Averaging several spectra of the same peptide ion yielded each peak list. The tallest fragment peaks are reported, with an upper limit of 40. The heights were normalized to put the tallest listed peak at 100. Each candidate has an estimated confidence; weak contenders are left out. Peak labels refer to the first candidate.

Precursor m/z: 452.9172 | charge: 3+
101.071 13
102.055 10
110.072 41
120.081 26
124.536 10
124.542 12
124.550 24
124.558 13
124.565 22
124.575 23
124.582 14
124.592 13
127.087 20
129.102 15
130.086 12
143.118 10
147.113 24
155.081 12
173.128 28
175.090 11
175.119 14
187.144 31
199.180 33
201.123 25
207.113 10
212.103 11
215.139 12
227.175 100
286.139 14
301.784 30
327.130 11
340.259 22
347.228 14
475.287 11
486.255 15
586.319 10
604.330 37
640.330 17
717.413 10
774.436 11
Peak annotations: [(101.07, "imm Q"), (102.06, "imm E"), (129.10, "y1-H2O+"), (130.09, "y1-NH3+"), (147.11, "y1+"), (173.13, "a2+"), (201.12, "b2+"), (286.14, "internal LGD"), (327.13, "internal GDPG"), (347.23, "y3+"), (475.29, "y4+"), (486.26, "b5+"), (586.32, "y5-H2O+"), (604.33, "y5+"), (640.33, "b7+"), (717.41, "y6+"), (774.44, "y7+")]
ID: VTLGDPGIEQSLK
Match confidence: firm
Matched intensity: 35%
From protein: Tryptophan synthase alpha chain (trpA, P0A877)
Species: Escherichia coli
Stretches of unproven order: V1-T2, L3-D5, S11-L12

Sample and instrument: Sample organism: Escherichia coli. Fragmentation | HCD.